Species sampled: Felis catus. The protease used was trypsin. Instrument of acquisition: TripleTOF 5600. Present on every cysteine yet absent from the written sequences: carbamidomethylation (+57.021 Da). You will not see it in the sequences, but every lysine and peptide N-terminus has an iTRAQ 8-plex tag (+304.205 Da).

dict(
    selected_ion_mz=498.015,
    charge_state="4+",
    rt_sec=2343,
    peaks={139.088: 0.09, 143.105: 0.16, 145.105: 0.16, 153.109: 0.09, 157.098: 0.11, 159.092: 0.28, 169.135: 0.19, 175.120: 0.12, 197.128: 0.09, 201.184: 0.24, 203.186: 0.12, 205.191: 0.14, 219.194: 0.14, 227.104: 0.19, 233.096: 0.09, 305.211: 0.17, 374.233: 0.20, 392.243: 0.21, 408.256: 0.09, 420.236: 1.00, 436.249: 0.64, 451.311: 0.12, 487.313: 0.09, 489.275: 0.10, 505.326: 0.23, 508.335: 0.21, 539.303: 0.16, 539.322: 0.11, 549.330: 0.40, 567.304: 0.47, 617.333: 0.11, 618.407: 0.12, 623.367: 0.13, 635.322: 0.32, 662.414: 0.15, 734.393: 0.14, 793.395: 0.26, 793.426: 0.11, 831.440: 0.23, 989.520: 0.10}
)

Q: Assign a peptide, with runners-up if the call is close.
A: DFPELTMEVDGK 0.99

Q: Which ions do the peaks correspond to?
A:
305.211: whole tag
392.243: a1
420.236: b1
451.311: y1
508.335: y2
539.303: a2
567.304: b2
623.367: y3
793.395: b4
989.520: b6-H2O

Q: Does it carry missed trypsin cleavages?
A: None were missed.

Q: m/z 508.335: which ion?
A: m/z 508.335 is identified as y2, representing the last 2 residues (GK), charge 1+.

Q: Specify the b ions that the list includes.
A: b1, b2 and b4.

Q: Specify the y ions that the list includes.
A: y1, y2 and y3.